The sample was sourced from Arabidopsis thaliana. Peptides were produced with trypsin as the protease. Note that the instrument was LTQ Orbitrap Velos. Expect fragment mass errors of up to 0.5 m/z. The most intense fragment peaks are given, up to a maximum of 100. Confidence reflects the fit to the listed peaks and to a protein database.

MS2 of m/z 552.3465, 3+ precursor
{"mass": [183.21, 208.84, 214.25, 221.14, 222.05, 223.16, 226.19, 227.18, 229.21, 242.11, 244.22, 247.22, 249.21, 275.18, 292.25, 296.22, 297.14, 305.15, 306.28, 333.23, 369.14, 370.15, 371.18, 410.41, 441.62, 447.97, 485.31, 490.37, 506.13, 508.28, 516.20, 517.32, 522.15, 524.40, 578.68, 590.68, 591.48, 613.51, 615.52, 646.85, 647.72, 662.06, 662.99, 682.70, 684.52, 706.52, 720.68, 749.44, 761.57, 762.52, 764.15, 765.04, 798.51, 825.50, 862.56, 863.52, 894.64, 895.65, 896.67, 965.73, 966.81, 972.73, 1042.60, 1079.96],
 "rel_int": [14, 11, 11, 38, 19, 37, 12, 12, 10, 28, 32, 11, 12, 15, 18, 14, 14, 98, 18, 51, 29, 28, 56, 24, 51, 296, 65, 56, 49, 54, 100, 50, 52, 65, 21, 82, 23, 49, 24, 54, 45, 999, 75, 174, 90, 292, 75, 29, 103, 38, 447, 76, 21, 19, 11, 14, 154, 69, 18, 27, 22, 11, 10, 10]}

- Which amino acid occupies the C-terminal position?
  K (lysine).

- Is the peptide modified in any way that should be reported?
  Modifications to report: none.

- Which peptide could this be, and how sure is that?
  KYAITLAPIAKPLAGK - 99%

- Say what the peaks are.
  y5+ = 485.31; y6+ = 613.51; y7+ = 684.52; y9+ = 894.64; y9++ = 447.97; y10+ = 965.73; y12++ = 590.68; y14++ = 682.70; y15++ = 764.15; b7+ = 761.57; b10++ = 522.15; b7+ iso1 = 762.52; y9+ iso1 = 895.65

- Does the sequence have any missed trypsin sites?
  Uncut after K1; total 1.

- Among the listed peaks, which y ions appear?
  y5, y6, y7, y9, y10, y12, y14 and y15.

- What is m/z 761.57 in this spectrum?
  m/z 761.57 is due to b7+, that is, the first 7 residues (KYAITLA), charge 1+.

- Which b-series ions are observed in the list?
  b7 and b10.